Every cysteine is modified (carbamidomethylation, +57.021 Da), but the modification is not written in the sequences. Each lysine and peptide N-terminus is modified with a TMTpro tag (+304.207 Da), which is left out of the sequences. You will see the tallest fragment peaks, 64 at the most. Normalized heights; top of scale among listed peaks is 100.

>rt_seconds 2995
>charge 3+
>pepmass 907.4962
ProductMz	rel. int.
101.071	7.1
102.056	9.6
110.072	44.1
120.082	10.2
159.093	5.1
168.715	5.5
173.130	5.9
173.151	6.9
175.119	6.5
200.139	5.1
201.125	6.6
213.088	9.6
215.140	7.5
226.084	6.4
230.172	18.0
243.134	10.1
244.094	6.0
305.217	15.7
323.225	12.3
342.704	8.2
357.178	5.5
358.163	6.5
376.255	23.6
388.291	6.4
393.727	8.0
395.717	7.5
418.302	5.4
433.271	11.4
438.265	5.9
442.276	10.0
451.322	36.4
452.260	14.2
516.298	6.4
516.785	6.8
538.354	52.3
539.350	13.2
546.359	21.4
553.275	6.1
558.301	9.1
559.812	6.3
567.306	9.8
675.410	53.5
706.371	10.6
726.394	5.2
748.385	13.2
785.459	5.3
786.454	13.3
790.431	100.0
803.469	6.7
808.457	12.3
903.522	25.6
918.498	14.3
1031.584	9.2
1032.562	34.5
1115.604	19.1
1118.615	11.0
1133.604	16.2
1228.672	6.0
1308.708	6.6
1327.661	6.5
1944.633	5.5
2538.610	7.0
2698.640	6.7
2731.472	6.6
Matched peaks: y1 +K at 451.322 | y2 +S at 538.354 | y4 +QH at 803.469 | y5 +D at 918.498 | y6 +L at 1031.584 | y6^2+ at 516.298 | y7 +S at 1118.615 | y7^2+ at 559.812 | b1 +A at 376.255 | b2 +G at 433.271 | b3 +I at 546.359 | b4 +E at 675.410 | b5 +D at 790.431 | b6 +I at 903.522 | b7 +E at 1032.562 | b8 +T at 1133.604 | y4-18 at 785.459 | y4-17 at 786.454 | y4-17^2+ at 393.727 | b8-18 at 1115.604 | b9-18 at 1228.672 | internal LS-28 at 173.130 | internal LS at 201.125 | internal TL at 215.140 | internal EN-18 at 226.084 | internal IE at 243.134 | internal EN at 244.094 | internal LEN at 357.178 | internal IED at 358.163 | Q immonium at 101.071 | E immonium at 102.056 | H immonium at 110.072 | intact tag at 305.217
Interpretation: AGIEDIETLENLSLDQHSK (confidence 99%)
Modified residues: only the fixed ones
Chemical formula: C105[13C]14H196N26[15N]4O41
Calculated monoisotopic mass: 2719.4525 Da
Matched intensity: 70%
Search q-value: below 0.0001
From protein: PDZ domain-containing protein 8 (Pdzd8, B9EJ80)
Taxon: Mus musculus
Residues the ladder does not order: L9-L12, Q16-H17

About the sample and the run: The analysed material came from Mus musculus. Sample details: material: medial prefrontal cortex. Digestion enzyme: trypsin. For these measurements the instrument was Orbitrap Fusion Lumos.